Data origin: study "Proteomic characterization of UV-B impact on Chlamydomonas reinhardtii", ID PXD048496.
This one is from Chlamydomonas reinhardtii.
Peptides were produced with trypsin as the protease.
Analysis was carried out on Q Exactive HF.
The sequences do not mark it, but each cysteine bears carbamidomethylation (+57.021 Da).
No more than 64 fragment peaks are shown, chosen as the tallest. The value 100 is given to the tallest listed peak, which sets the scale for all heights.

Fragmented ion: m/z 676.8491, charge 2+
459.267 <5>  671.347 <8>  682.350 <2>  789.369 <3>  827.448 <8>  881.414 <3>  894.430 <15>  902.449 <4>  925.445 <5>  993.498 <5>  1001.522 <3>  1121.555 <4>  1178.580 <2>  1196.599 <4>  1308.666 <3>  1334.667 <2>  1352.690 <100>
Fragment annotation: 459.267 is y4; 671.347 is y6; 827.448 is y7; 682.350 is b6; 894.430 is b8; 993.498 is b9; 1121.555 is b10; 1178.580 is b11; 925.445 is y8-NH3; 1352.690 is precursor
Leading candidate: (-17.03)-QVTVDRPDVQGR
Match confidence: secure
Modified residues: cyclisation to pyroglutamate on the N-terminus | Elemental formula: C56H93N19O20 | Calculated monoisotopic mass: 1351.6844 Da | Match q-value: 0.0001 | Protein: AAA+ ATPase domain-containing protein (CHLRE_12g485800v5, A8IL08) | Residues: 424-435